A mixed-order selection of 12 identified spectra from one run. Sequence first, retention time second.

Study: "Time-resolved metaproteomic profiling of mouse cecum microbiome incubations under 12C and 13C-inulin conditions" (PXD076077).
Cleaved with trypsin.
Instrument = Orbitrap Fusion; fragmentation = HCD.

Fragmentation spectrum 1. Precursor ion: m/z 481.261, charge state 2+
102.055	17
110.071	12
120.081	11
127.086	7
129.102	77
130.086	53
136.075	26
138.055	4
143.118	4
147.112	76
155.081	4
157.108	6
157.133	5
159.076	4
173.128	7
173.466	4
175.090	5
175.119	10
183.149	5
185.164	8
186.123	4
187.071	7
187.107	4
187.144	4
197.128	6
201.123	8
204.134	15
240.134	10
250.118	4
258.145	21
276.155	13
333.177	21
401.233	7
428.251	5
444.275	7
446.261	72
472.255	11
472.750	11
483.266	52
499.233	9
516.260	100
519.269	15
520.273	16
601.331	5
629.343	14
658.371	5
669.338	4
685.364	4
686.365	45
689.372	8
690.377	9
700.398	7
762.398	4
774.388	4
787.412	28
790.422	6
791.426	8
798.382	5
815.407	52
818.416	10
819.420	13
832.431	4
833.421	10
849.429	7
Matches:
- RIMDLGEK (confidence 99%)
Peak assignments:
102.055	17 <immonium E>
110.071	12 <?>
120.081	11 <?>
127.086	7 <?>
129.102	77 <y1-H2O+>
130.086	53 <y1-NH3+>
136.075	26 <?>
138.055	4 <?>
143.118	4 <?>
147.112	76 <y1+>
155.081	4 <?>
157.108	6 <?>
157.133	5 <?>
159.076	4 <int GE-CO>
173.128	7 <?>
173.466	4 <?>
175.090	5 <?>
175.119	10 <?>
183.149	5 <?>
185.164	8 <?>
186.123	4 <?>
187.071	7 <int GE>
187.107	4 <?>
187.144	4 <?>
197.128	6 <?>
201.123	8 <?>
204.134	15 <?>
240.134	10 <?>
250.118	4 <b4-NH3++>
258.145	21 <y2-H2O+>
276.155	13 <y2+>
333.177	21 <y3+>
401.233	7 <b3+>
428.251	5 <y4-H2O+>
444.275	7 <?>
446.261	72 <y4+>
472.255	11 <precursor-H2O++>
472.750	11 <precursor-NH3++>
483.266	52 <?>
499.233	9 <b4-NH3+>
516.260	100 <b4+>
519.269	15 <?>
520.273	16 <?>
601.331	5 <?>
629.343	14 <b5+>
658.371	5 <a6+>
669.338	4 <b6-NH3+>
685.364	4 <?>
686.365	45 <b6+>
689.372	8 <?>
690.377	9 <?>
700.398	7 <?>
762.398	4 <?>
774.388	4 <?>
787.412	28 <a7+>
790.422	6 <?>
791.426	8 <?>
798.382	5 <b7-NH3+>
815.407	52 <b7+>
818.416	10 <?>
819.420	13 <?>
832.431	4 <?>
833.421	10 <?>
849.429	7 <?>
Retention time: 14.0 min

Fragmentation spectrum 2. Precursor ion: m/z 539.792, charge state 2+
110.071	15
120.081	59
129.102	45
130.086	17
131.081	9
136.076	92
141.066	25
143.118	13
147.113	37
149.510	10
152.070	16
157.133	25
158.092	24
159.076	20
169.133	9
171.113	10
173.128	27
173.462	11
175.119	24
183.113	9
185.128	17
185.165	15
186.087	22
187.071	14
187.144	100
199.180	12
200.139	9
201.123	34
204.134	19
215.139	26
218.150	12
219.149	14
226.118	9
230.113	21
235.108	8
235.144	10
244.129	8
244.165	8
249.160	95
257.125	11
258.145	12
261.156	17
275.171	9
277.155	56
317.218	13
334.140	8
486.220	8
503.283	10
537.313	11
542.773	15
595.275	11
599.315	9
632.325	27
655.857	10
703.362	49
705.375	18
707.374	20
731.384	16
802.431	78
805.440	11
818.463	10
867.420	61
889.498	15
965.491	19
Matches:
- IYVAEGEVAK (confidence 99%)
Peak assignments:
110.071	15 <?>
120.081	59 <?>
129.102	45 <y1-H2O+>
130.086	17 <y1-NH3+>
131.081	9 <?>
136.076	92 <immonium Y>
141.066	25 <?>
143.118	13 <?>
147.113	37 <y1+>
149.510	10 <?>
152.070	16 <?>
157.133	25 <?>
158.092	24 <?>
159.076	20 <?>
169.133	9 <?>
171.113	10 <?>
173.128	27 <?>
173.462	11 <?>
175.119	24 <?>
183.113	9 <?>
185.128	17 <?>
185.165	15 <?>
186.087	22 <?>
187.071	14 <?>
187.144	100 <?>
199.180	12 <?>
200.139	9 <y2-H2O+>
201.123	34 <y2-NH3+>
204.134	19 <?>
215.139	26 <?>
218.150	12 <y2+>
219.149	14 <?>
226.118	9 <?>
230.113	21 <?>
235.108	8 <?>
235.144	10 <?>
244.129	8 <?>
244.165	8 <?>
249.160	95 <a2+>
257.125	11 <?>
258.145	12 <?>
261.156	17 <?>
275.171	9 <?>
277.155	56 <b2+>
317.218	13 <y3+>
334.140	8 <?>
486.220	8 <?>
503.283	10 <y5+>
537.313	11 <?>
542.773	15 <?>
595.275	11 <?>
599.315	9 <?>
632.325	27 <y6+>
655.857	10 <?>
703.362	49 <y7+>
705.375	18 <?>
707.374	20 <?>
731.384	16 <?>
802.431	78 <y8+>
805.440	11 <?>
818.463	10 <?>
867.420	61 <?>
889.498	15 <?>
965.491	19 <y9+>
Retention time: 18.9 min

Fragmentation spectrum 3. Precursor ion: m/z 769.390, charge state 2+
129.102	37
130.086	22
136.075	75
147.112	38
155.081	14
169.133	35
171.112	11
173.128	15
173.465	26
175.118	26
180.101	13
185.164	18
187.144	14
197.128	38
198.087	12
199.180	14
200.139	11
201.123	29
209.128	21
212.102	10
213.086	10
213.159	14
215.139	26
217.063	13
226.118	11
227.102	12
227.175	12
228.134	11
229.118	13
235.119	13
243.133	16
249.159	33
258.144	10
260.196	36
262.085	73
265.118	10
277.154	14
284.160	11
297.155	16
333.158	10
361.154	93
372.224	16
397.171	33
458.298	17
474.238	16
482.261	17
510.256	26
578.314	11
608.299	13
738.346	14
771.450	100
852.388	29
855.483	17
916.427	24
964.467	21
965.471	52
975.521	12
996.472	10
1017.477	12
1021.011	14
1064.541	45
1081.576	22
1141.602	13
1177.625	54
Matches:
- M(+15.99)NVLVINC(+57.02)GSSSLK (confidence 99%)
Peak assignments:
129.102	37 <y1-H2O+>
130.086	22 <y1-NH3+>
136.075	75 <?>
147.112	38 <y1+>
155.081	14 <?>
169.133	35 <?>
171.112	11 <?>
173.128	15 <?>
173.465	26 <?>
175.118	26 <?>
180.101	13 <?>
185.164	18 <?>
187.144	14 <?>
197.128	38 <?>
198.087	12 <b2-CH4SO+>
199.180	14 <?>
200.139	11 <?>
201.123	29 <?>
209.128	21 <?>
212.102	10 <?>
213.086	10 <?>
213.159	14 <?>
215.139	26 <?>
217.063	13 <?>
226.118	11 <?>
227.102	12 <?>
227.175	12 <?>
228.134	11 <?>
229.118	13 <?>
235.119	13 <?>
243.133	16 <?>
249.159	33 <?>
258.144	10 <?>
260.196	36 <y2+>
262.085	73 <b2+>
265.118	10 <?>
277.154	14 <?>
284.160	11 <?>
297.155	16 <b3-CH4SO+>
333.158	10 <a3+>
361.154	93 <b3+>
372.224	16 <?>
397.171	33 <?>
458.298	17 <?>
474.238	16 <b4+>
482.261	17 <?>
510.256	26 <?>
578.314	11 <y6+>
608.299	13 <?>
738.346	14 <y7+>
771.450	100 <?>
852.388	29 <y8+>
855.483	17 <?>
916.427	24 <?>
964.467	21 <?>
965.471	52 <y9+>
975.521	12 <?>
996.472	10 <?>
1017.477	12 <b9+>
1021.011	14 <?>
1064.541	45 <y10+>
1081.576	22 <?>
1141.602	13 <?>
1177.625	54 <y11+>
Retention time: 37.7 min

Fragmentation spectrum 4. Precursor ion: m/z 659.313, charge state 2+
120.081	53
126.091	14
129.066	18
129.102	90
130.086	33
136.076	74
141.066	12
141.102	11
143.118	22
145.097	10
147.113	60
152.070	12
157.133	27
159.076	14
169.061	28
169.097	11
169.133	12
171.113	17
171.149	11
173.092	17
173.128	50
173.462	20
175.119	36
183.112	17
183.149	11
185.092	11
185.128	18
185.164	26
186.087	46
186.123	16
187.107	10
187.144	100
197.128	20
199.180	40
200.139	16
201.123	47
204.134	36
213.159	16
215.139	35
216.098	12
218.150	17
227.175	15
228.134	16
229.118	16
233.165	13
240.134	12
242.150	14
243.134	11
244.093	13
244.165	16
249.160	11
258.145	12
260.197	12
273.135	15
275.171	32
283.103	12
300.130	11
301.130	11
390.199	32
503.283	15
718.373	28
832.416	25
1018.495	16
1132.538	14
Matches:
- GQNWNSQIDAGK (confidence 99%)
Peak assignments:
120.081	53 <?>
126.091	14 <?>
129.066	18 <?>
129.102	90 <y1-H2O+>
130.086	33 <y1-NH3+>
136.076	74 <?>
141.066	12 <?>
141.102	11 <?>
143.118	22 <?>
145.097	10 <?>
147.113	60 <y1+>
152.070	12 <?>
157.133	27 <?>
159.076	14 <?>
169.061	28 <b2-NH3+>
169.097	11 <?>
169.133	12 <?>
171.113	17 <?>
171.149	11 <?>
173.092	17 <?>
173.128	50 <?>
173.462	20 <?>
175.119	36 <?>
183.112	17 <?>
183.149	11 <?>
185.092	11 <?>
185.128	18 <?>
185.164	26 <?>
186.087	46 <b2+>
186.123	16 <y2-H2O+>
187.107	10 <y2-NH3+>
187.144	100 <?>
197.128	20 <?>
199.180	40 <?>
200.139	16 <?>
201.123	47 <?>
204.134	36 <y2+>
213.159	16 <?>
215.139	35 <?>
216.098	12 <?>
218.150	17 <?>
227.175	15 <?>
228.134	16 <?>
229.118	16 <?>
233.165	13 <?>
240.134	12 <?>
242.150	14 <?>
243.134	11 <?>
244.093	13 <int DAG>
244.165	16 <?>
249.160	11 <?>
258.145	12 <y3-NH3+>
260.197	12 <?>
273.135	15 <?>
275.171	32 <y3+>
283.103	12 <b3-NH3+>
300.130	11 <b3+>
301.130	11 <?>
390.199	32 <y4+>
503.283	15 <y5+>
718.373	28 <y7+>
832.416	25 <y8+>
1018.495	16 <y9+>
1132.538	14 <y10+>
Retention time: 18.9 min

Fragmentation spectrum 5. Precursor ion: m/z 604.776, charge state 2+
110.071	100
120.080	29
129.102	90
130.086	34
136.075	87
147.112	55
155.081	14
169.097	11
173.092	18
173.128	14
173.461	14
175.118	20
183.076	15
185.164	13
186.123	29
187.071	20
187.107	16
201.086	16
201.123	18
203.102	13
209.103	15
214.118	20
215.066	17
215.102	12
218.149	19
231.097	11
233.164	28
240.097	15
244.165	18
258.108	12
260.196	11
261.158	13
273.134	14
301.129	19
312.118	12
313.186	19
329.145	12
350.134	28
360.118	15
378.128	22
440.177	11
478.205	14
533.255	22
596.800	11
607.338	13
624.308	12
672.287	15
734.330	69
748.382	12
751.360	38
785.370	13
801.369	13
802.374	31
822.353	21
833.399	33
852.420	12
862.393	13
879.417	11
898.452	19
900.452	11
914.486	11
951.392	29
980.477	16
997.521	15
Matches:
- EAEQFAAEDAK (confidence 99%)
Peak assignments:
110.071	100 <?>
120.080	29 <immonium F>
129.102	90 <y1-H2O+>
130.086	34 <y1-NH3+>
136.075	87 <?>
147.112	55 <y1+>
155.081	14 <?>
169.097	11 <?>
173.092	18 <a2+>
173.128	14 <?>
173.461	14 <?>
175.118	20 <?>
183.076	15 <b2-H2O+>
185.164	13 <?>
186.123	29 <?>
187.071	20 <?>
187.107	16 <?>
201.086	16 <b2+>
201.123	18 <y2-NH3+>
203.102	13 <?>
209.103	15 <?>
214.118	20 <?>
215.066	17 <?>
215.102	12 <?>
218.149	19 <y2+>
231.097	11 <?>
233.164	28 <?>
240.097	15 <?>
244.165	18 <?>
258.108	12 <?>
260.196	11 <?>
261.158	13 <?>
273.134	14 <?>
301.129	19 <?>
312.118	12 <b3-H2O+>
313.186	19 <?>
329.145	12 <int AEQ>
350.134	28 <?>
360.118	15 <?>
378.128	22 <?>
440.177	11 <b4-H2O+>
478.205	14 <?>
533.255	22 <y5+>
596.800	11 <?>
607.338	13 <?>
624.308	12 <?>
672.287	15 <?>
734.330	69 <y7-NH3+>
748.382	12 <?>
751.360	38 <y7+>
785.370	13 <?>
801.369	13 <?>
802.374	31 <?>
822.353	21 <?>
833.399	33 <?>
852.420	12 <?>
862.393	13 <y8-NH3+>
879.417	11 <y8+>
898.452	19 <?>
900.452	11 <?>
914.486	11 <?>
951.392	29 <?>
980.477	16 <?>
997.521	15 <?>
Retention time: 13.7 min

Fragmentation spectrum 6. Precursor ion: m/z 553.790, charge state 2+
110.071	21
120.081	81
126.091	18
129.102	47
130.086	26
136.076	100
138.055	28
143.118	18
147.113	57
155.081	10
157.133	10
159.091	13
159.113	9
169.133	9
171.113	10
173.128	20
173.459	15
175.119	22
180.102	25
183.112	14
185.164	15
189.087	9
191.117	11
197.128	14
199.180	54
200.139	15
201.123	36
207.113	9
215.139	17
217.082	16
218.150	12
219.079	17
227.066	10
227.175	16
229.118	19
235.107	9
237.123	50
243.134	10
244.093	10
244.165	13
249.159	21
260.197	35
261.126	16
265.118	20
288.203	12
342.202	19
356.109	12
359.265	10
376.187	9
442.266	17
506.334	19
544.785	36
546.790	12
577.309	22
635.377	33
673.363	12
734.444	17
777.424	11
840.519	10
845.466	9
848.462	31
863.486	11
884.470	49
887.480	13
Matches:
- QDEVEFVIK (confidence 99%)
Peak assignments:
110.071	21 <?>
120.081	81 <immonium F>
126.091	18 <?>
129.102	47 <y1-H2O+>
130.086	26 <y1-NH3+>
136.076	100 <?>
138.055	28 <?>
143.118	18 <?>
147.113	57 <y1+>
155.081	10 <?>
157.133	10 <?>
159.091	13 <?>
159.113	9 <?>
169.133	9 <?>
171.113	10 <?>
173.128	20 <?>
173.459	15 <?>
175.119	22 <?>
180.102	25 <?>
183.112	14 <?>
185.164	15 <?>
189.087	9 <?>
191.117	11 <?>
197.128	14 <?>
199.180	54 <?>
200.139	15 <?>
201.123	36 <?>
207.113	9 <?>
215.139	17 <?>
217.082	16 <?>
218.150	12 <?>
219.079	17 <?>
227.066	10 <b2-NH3+>
227.175	16 <?>
229.118	19 <?>
235.107	9 <?>
237.123	50 <?>
243.134	10 <?>
244.093	10 <b2+>
244.165	13 <?>
249.159	21 <?>
260.197	35 <y2+>
261.126	16 <?>
265.118	20 <?>
288.203	12 <?>
342.202	19 <?>
356.109	12 <b3-NH3+>
359.265	10 <y3+>
376.187	9 <int VEF>
442.266	17 <?>
506.334	19 <y4+>
544.785	36 <precursor-H2O++>
546.790	12 <?>
577.309	22 <?>
635.377	33 <y5+>
673.363	12 <?>
734.444	17 <y6+>
777.424	11 <?>
840.519	10 <?>
845.466	9 <?>
848.462	31 <?>
863.486	11 <y7+>
884.470	49 <?>
887.480	13 <?>
Retention time: 40.2 min

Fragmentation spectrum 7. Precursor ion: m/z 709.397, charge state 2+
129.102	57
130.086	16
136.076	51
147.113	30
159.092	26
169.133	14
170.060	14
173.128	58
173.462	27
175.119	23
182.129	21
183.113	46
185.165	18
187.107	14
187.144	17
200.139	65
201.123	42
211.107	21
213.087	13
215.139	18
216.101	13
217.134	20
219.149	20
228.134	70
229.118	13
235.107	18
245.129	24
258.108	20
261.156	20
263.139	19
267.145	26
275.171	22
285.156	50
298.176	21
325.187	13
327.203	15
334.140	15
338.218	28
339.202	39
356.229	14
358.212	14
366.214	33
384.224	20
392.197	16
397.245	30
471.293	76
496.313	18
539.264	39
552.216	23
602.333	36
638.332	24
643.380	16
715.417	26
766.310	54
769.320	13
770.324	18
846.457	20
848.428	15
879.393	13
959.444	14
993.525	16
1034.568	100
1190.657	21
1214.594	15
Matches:
- QVGVPSIVVFMNK (confidence 99%)
Peak assignments:
129.102	57 <y1-H2O+>
130.086	16 <y1-NH3+>
136.076	51 <?>
147.113	30 <y1+>
159.092	26 <?>
169.133	14 <?>
170.060	14 <?>
173.128	58 <?>
173.462	27 <?>
175.119	23 <?>
182.129	21 <?>
183.113	46 <?>
185.165	18 <?>
187.107	14 <?>
187.144	17 <?>
200.139	65 <a2+>
201.123	42 <?>
211.107	21 <b2-NH3+>
213.087	13 <?>
215.139	18 <?>
216.101	13 <?>
217.134	20 <?>
219.149	20 <?>
228.134	70 <b2+>
229.118	13 <?>
235.107	18 <?>
245.129	24 <?>
258.108	20 <?>
261.156	20 <y2+>
263.139	19 <?>
267.145	26 <b3-H2O+>
275.171	22 <?>
285.156	50 <b3+>
298.176	21 <int PSI>
325.187	13 <?>
327.203	15 <?>
334.140	15 <?>
338.218	28 <?>
339.202	39 <?>
356.229	14 <a4+>
358.212	14 <?>
366.214	33 <b4-H2O+>
384.224	20 <b4+>
392.197	16 <y3+>
397.245	30 <int VPSI>
471.293	76 <?>
496.313	18 <int PSIVV>
539.264	39 <y4+>
552.216	23 <?>
602.333	36 <?>
638.332	24 <y5+>
643.380	16 <int PSIVVF>
715.417	26 <?>
766.310	54 <?>
769.320	13 <?>
770.324	18 <?>
846.457	20 <?>
848.428	15 <?>
879.393	13 <?>
959.444	14 <?>
993.525	16 <?>
1034.568	100 <y9+>
1190.657	21 <y11+>
1214.594	15 <?>
Retention time: 66.0 min

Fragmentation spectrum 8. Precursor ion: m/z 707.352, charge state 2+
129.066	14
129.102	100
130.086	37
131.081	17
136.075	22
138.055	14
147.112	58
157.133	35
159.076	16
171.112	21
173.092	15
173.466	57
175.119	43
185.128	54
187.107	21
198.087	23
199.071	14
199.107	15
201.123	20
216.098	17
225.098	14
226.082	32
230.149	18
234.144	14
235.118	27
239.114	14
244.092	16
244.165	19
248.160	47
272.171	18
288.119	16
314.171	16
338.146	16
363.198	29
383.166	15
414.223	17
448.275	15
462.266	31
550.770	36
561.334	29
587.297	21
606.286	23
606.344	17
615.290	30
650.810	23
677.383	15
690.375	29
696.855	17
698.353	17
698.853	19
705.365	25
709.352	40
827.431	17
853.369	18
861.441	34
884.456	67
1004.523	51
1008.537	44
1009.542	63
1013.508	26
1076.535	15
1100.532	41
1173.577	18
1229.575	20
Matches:
- LAESEGHEVVTSR (confidence 99%)
Peak assignments:
129.066	14 <?>
129.102	100 <?>
130.086	37 <?>
131.081	17 <?>
136.075	22 <?>
138.055	14 <?>
147.112	58 <?>
157.133	35 <a2+>
159.076	16 <?>
171.112	21 <?>
173.092	15 <?>
173.466	57 <?>
175.119	43 <y1+>
185.128	54 <b2+>
187.107	21 <?>
198.087	23 <?>
199.071	14 <?>
199.107	15 <?>
201.123	20 <?>
216.098	17 <?>
225.098	14 <?>
226.082	32 <?>
230.149	18 <?>
234.144	14 <?>
235.118	27 <?>
239.114	14 <?>
244.092	16 <?>
244.165	19 <?>
248.160	47 <?>
272.171	18 <?>
288.119	16 <int AES>
314.171	16 <b3+>
338.146	16 <?>
363.198	29 <y3+>
383.166	15 <?>
414.223	17 <y7++>
448.275	15 <?>
462.266	31 <y4+>
550.770	36 <y10++>
561.334	29 <y5+>
587.297	21 <?>
606.286	23 <y11-H2O++>
606.344	17 <?>
615.290	30 <y11++>
650.810	23 <y12++>
677.383	15 <?>
690.375	29 <y6+>
696.855	17 <?>
698.353	17 <?>
698.853	19 <?>
705.365	25 <?>
709.352	40 <?>
827.431	17 <y7+>
853.369	18 <b8+>
861.441	34 <?>
884.456	67 <y8+>
1004.523	51 <?>
1008.537	44 <?>
1009.542	63 <?>
1013.508	26 <y9+>
1076.535	15 <?>
1100.532	41 <y10+>
1173.577	18 <?>
1229.575	20 <y11+>
Retention time: 11.1 min

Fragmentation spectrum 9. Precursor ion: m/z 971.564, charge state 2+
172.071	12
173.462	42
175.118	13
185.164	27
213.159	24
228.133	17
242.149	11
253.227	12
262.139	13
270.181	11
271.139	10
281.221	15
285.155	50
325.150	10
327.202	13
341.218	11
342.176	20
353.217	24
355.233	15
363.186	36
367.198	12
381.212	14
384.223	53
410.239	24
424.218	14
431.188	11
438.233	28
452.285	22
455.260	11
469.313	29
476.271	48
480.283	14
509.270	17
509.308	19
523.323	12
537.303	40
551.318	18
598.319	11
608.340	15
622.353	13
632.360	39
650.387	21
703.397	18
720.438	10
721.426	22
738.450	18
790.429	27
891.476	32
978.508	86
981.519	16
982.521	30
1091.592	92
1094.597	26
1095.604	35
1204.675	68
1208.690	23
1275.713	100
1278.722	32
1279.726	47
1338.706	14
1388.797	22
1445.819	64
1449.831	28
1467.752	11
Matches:
- VLNGLGIAIISTSAGVITDK (confidence 99%)
Peak assignments:
172.071	12 <int NG>
173.462	42 <?>
175.118	13 <?>
185.164	27 <a2+>
213.159	24 <b2+>
228.133	17 <int LN>
242.149	11 <int GIA>
253.227	12 <?>
262.139	13 <y2+>
270.181	11 <int GVI>
271.139	10 <?>
281.221	15 <?>
285.155	50 <int LNG>
325.150	10 <?>
327.202	13 <b3+>
341.218	11 <int GLGI>
342.176	20 <int NGLG>
353.217	24 <?>
355.233	15 <int LGIA>
363.186	36 <y3+>
367.198	12 <b4-NH3+>
381.212	14 <?>
384.223	53 <b4+>
410.239	24 <?>
424.218	14 <?>
431.188	11 <?>
438.233	28 <?>
452.285	22 <?>
455.260	11 <?>
469.313	29 <?>
476.271	48 <y4+>
480.283	14 <b5-NH3+>
509.270	17 <?>
509.308	19 <?>
523.323	12 <?>
537.303	40 <b6-NH3+>
551.318	18 <?>
598.319	11 <?>
608.340	15 <?>
622.353	13 <?>
632.360	39 <y6+>
650.387	21 <b7-NH3+>
703.397	18 <y7+>
720.438	10 <b8-H2O+>
721.426	22 <b8-NH3+>
738.450	18 <b8+>
790.429	27 <y8+>
891.476	32 <y9+>
978.508	86 <y10+>
981.519	16 <?>
982.521	30 <?>
1091.592	92 <y11+>
1094.597	26 <?>
1095.604	35 <?>
1204.675	68 <y12+>
1208.690	23 <?>
1275.713	100 <y13+>
1278.722	32 <?>
1279.726	47 <?>
1338.706	14 <?>
1388.797	22 <y14+>
1445.819	64 <y15+>
1449.831	28 <b16-NH3+>
1467.752	11 <?>
Retention time: 76.1 min

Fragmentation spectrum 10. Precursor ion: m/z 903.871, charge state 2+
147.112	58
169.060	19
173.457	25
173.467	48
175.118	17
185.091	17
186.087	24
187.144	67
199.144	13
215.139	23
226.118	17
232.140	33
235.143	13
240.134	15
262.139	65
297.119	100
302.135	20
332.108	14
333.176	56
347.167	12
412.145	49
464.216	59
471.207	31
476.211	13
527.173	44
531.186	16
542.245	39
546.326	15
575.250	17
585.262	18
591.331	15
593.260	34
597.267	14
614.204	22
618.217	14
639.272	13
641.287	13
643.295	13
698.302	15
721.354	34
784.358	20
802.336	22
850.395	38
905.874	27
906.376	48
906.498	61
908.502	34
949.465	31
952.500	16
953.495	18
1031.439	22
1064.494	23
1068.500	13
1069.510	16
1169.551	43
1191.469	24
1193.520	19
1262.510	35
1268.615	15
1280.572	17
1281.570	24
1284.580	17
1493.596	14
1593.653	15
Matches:
- (-17.03)-QGQDDSEDVEKEMADK (confidence 99%)
Peak assignments:
147.112	58 <y1+>
169.060	19 <b2+>
173.457	25 <?>
173.467	48 <?>
175.118	17 <?>
185.091	17 <?>
186.087	24 <int GQ>
187.144	67 <?>
199.144	13 <?>
215.139	23 <?>
226.118	17 <?>
232.140	33 <?>
235.143	13 <?>
240.134	15 <?>
262.139	65 <y2+>
297.119	100 <b3+>
302.135	20 <?>
332.108	14 <int DSE>
333.176	56 <y3+>
347.167	12 <?>
412.145	49 <b4+>
464.216	59 <y4+>
471.207	31 <?>
476.211	13 <?>
527.173	44 <b5+>
531.186	16 <?>
542.245	39 <?>
546.326	15 <?>
575.250	17 <y5-H2O+>
585.262	18 <?>
591.331	15 <?>
593.260	34 <y5+>
597.267	14 <y10++>
614.204	22 <b6+>
618.217	14 <?>
639.272	13 <?>
641.287	13 <?>
643.295	13 <?>
698.302	15 <y12++>
721.354	34 <y6+>
784.358	20 <?>
802.336	22 <?>
850.395	38 <y7+>
905.874	27 <?>
906.376	48 <?>
906.498	61 <?>
908.502	34 <?>
949.465	31 <y8+>
952.500	16 <?>
953.495	18 <?>
1031.439	22 <?>
1064.494	23 <y9+>
1068.500	13 <?>
1069.510	16 <?>
1169.551	43 <?>
1191.469	24 <?>
1193.520	19 <?>
1262.510	35 <?>
1268.615	15 <?>
1280.572	17 <y11+>
1281.570	24 <y11+ isotope>
1284.580	17 <?>
1493.596	14 <y13-NH3+>
1593.653	15 <?>
Retention time: 30.6 min

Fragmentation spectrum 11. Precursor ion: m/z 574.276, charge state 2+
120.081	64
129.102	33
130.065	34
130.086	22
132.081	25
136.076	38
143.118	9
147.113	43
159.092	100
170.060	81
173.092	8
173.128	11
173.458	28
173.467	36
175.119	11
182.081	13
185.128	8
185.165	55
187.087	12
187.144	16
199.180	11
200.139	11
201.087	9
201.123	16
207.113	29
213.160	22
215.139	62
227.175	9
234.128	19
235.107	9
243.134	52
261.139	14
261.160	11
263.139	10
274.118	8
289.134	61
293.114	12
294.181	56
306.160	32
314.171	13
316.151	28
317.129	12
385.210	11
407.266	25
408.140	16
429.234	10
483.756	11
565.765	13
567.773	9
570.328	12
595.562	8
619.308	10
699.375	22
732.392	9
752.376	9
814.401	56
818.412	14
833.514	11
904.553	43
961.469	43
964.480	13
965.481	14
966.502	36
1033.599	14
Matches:
- WFDEYLFK (confidence 99%)
Peak assignments:
120.081	64 <immonium F>
129.102	33 <y1-H2O+>
130.065	34 <?>
130.086	22 <y1-NH3+>
132.081	25 <?>
136.076	38 <immonium Y>
143.118	9 <?>
147.113	43 <y1+>
159.092	100 <immonium W>
170.060	81 <?>
173.092	8 <?>
173.128	11 <?>
173.458	28 <?>
173.467	36 <?>
175.119	11 <?>
182.081	13 <?>
185.128	8 <?>
185.165	55 <?>
187.087	12 <?>
187.144	16 <?>
199.180	11 <?>
200.139	11 <?>
201.087	9 <?>
201.123	16 <?>
207.113	29 <?>
213.160	22 <?>
215.139	62 <?>
227.175	9 <?>
234.128	19 <?>
235.107	9 <?>
243.134	52 <?>
261.139	14 <?>
261.160	11 <?>
263.139	10 <?>
274.118	8 <?>
289.134	61 <?>
293.114	12 <?>
294.181	56 <y2+>
306.160	32 <a2+>
314.171	13 <?>
316.151	28 <?>
317.129	12 <?>
385.210	11 <?>
407.266	25 <y3+>
408.140	16 <int DEY>
429.234	10 <?>
483.756	11 <?>
565.765	13 <precursor-NH3++>
567.773	9 <?>
570.328	12 <y4+>
595.562	8 <?>
619.308	10 <?>
699.375	22 <y5+>
732.392	9 <?>
752.376	9 <?>
814.401	56 <y6+>
818.412	14 <?>
833.514	11 <?>
904.553	43 <?>
961.469	43 <y7+>
964.480	13 <?>
965.481	14 <?>
966.502	36 <?>
1033.599	14 <?>
Retention time: 68.9 min

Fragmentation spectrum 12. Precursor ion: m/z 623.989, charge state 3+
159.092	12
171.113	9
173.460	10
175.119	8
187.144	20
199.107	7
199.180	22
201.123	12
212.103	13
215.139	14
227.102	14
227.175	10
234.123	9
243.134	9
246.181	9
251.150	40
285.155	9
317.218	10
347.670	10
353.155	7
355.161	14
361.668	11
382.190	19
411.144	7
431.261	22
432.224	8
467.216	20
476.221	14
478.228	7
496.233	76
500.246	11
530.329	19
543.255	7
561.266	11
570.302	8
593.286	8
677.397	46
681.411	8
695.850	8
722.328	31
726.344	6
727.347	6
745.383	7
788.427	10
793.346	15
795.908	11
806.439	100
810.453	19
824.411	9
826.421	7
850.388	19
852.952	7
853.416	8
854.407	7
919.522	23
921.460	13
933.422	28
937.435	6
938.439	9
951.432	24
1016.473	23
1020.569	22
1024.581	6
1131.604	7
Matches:
- LHMNPEQTIEFVNAVK (confidence 99%)
Peak assignments:
159.092	12 <?>
171.113	9 <int AV>
173.460	10 <?>
175.119	8 <?>
187.144	20 <int TI-CO>
199.107	7 <int PE-CO>
199.180	22 <?>
201.123	12 <?>
212.103	13 <int NP>
215.139	14 <int TI>
227.102	14 <int PE>
227.175	10 <?>
234.123	9 <?>
243.134	9 <int IE>
246.181	9 <y2+>
251.150	40 <b2+>
285.155	9 <int VNA>
317.218	10 <y3+>
347.670	10 <?>
353.155	7 <b6-NH3++>
355.161	14 <int PEQ>
361.668	11 <b6++>
382.190	19 <b3+>
411.144	7 <?>
431.261	22 <y4+>
432.224	8 <int FVNA>
467.216	20 <b8-H2O++>
476.221	14 <b8++>
478.228	7 <?>
496.233	76 <b4+>
500.246	11 <?>
530.329	19 <y5+>
543.255	7 <?>
561.266	11 <?>
570.302	8 <?>
593.286	8 <b5+>
677.397	46 <y6+>
681.411	8 <?>
695.850	8 <?>
722.328	31 <b6+>
726.344	6 <?>
727.347	6 <?>
745.383	7 <?>
788.427	10 <y7-H2O+>
793.346	15 <?>
795.908	11 <?>
806.439	100 <y7+>
810.453	19 <?>
824.411	9 <?>
826.421	7 <?>
850.388	19 <b7+>
852.952	7 <?>
853.416	8 <b15-H2O++>
854.407	7 <?>
919.522	23 <y8+>
921.460	13 <?>
933.422	28 <b8-H2O+>
937.435	6 <?>
938.439	9 <?>
951.432	24 <b8+>
1016.473	23 <?>
1020.569	22 <y9+>
1024.581	6 <?>
1131.604	7 <y10-NH3+>
Retention time: 56.9 min